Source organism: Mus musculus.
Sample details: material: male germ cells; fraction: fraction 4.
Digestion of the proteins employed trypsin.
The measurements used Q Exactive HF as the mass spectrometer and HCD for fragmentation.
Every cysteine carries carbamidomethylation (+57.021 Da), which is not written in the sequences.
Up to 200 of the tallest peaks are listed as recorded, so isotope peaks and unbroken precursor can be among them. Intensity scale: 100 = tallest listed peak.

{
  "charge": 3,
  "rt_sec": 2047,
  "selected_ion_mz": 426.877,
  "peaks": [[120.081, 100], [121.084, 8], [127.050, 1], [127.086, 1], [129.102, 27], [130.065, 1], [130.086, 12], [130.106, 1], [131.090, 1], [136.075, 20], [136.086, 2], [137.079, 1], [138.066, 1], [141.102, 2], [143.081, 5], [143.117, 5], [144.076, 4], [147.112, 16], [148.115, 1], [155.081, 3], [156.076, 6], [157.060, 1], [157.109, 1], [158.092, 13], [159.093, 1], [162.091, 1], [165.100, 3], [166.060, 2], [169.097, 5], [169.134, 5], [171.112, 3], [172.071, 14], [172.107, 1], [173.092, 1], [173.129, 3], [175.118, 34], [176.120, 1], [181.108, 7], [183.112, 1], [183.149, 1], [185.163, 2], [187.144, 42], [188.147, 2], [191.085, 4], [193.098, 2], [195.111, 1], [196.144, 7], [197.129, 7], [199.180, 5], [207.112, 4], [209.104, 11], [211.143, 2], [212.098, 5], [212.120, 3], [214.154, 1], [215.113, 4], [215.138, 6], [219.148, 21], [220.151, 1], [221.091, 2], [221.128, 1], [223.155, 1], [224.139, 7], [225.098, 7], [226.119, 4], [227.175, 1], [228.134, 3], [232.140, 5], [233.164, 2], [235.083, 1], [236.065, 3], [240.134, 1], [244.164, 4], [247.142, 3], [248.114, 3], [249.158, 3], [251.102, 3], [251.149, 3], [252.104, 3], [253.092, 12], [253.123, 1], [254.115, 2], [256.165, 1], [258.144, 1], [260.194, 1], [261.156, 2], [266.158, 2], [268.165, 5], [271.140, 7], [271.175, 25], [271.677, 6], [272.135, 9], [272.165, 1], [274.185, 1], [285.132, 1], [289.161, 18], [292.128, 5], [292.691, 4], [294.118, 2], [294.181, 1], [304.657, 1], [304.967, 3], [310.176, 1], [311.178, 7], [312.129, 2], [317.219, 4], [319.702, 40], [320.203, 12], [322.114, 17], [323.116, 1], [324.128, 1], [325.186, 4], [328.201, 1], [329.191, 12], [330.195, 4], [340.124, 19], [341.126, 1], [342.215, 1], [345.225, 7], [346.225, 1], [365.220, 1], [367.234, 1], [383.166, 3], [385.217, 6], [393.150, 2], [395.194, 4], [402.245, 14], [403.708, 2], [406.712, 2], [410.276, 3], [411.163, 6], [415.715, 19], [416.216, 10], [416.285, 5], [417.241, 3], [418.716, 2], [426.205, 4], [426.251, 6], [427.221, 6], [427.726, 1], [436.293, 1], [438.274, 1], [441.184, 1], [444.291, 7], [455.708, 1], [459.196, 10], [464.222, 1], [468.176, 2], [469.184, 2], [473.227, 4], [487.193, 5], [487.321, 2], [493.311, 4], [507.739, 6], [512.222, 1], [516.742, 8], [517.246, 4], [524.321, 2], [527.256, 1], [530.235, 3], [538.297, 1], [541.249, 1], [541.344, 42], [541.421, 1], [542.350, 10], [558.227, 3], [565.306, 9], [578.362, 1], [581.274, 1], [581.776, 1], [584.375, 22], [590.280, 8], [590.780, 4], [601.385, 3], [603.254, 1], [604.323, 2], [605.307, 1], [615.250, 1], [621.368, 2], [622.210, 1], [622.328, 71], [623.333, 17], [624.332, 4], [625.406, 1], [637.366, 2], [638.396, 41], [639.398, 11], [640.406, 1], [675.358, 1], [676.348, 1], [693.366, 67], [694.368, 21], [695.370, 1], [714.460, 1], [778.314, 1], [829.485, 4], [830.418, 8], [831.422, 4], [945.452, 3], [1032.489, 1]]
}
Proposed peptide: VFSDHAGYLGGR, 99%
Molecular formula: C57H83N17O17
Explained intensity: 49%
Bonds covered: 11 of 11
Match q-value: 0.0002
Annotation: 175.118 y1 +R, 232.140 y2 +G, 289.161 y3 +G, 402.245 y4 +L, 565.306 y5 +Y, 622.328 y6 +G, 693.366 y7 +A, 830.418 y8 +H, 415.715 y8^2, 945.452 y9 +D, 473.227 y9^2, 1032.489 y10 +S, 516.742 y10^2, 590.280 y11^2 +F, 247.142 b2 +VF, 157.109 y1-H2O, 158.092 y1-NH3, 215.113 y2-NH3, 272.135 y3-NH3, 385.217 y4-NH3, 605.307 y6-NH3, 676.348 y7-NH3, 464.222 y9-H2O^2, 507.739 y10-H2O^2, 581.274 y11-H2O^2, 219.148 a2, 143.117 internal LG-CO, 171.112 internal LG, 181.108 internal HA-CO, 193.098 internal GY-CO, 209.104 internal HA, 221.091 internal GY, 225.098 internal DH-CO, 228.134 internal LGG, 253.092 internal DH, 292.128 internal AGY, 322.114 internal SDH-H2O, 324.128 internal DHA, 340.124 internal SDH, 411.163 internal SDHA, 487.193 internal FSDH, 120.081 imm F, 136.075 imm Y, 121.084 imm F iso1, 137.079 imm Y iso1, 176.120 y1 iso1, 220.151 a2 iso1, 323.116 internal SDH-H2O iso1, 341.126 internal SDH iso1, 416.216 y8^2 iso1, 517.246 y10^2 iso1, 581.776 y11-H2O^2 iso1, 590.780 y11^2 iso1, 623.333 y6 iso1, 624.332 y6 iso2, 694.368 y7 iso1, 695.370 y7 iso2, 831.422 y8 iso1